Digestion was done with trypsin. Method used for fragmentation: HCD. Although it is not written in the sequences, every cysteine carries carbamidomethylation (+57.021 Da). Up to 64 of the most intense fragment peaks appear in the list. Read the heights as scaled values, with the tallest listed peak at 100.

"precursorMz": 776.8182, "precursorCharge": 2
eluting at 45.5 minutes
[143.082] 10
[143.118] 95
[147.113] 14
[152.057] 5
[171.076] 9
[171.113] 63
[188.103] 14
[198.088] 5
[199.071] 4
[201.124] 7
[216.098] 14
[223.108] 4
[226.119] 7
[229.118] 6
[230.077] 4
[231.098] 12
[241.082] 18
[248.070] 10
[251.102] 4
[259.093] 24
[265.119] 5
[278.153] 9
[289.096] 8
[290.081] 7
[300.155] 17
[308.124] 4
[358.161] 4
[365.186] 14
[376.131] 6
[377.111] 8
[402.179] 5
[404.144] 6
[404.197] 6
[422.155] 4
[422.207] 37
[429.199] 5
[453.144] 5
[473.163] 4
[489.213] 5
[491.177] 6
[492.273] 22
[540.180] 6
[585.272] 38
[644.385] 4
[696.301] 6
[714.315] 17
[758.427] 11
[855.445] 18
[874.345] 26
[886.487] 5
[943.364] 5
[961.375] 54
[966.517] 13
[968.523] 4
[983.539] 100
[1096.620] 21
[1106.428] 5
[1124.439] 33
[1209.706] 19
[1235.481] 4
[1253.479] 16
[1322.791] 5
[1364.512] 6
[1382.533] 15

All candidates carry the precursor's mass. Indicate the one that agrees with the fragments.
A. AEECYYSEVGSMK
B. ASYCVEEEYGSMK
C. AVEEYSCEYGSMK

Select C (AVEEYSCEYGSMK). b and y ions with a match: 4 for A, 6 for B and 14 for C.

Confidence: 99%
Fragment annotation: 143.118: a2 | 147.113: y1 | 171.113: b2 | 201.124: int VE-CO | 223.108: int YS-CO | 229.118: int VE | 231.098: int EE-CO | 241.082: int EE-H2O | 248.070: int SC | 251.102: int YS | 259.093: int EE | 278.153: y2 | 290.081: int CE | 300.155: b3 | 308.124: int YGS | 358.161: int VEE | 365.186: y3 | 377.111: int SCE | 404.144: int EEY-H2O | 404.197: y4-H2O | 422.155: int EEY | 422.207: y4 | 429.199: b4 | 453.144: int CEY | 540.180: int EYSC | 585.272: y5 | 696.301: y6-H2O | 714.315: y6 | 874.345: y7 | 943.364: y8-H2O | 961.375: y8 | 1106.428: y9-H2O | 1124.439: y9 | 1235.481: y10-H2O | 1253.479: y10 | 1364.512: y11-H2O | 1382.533: y11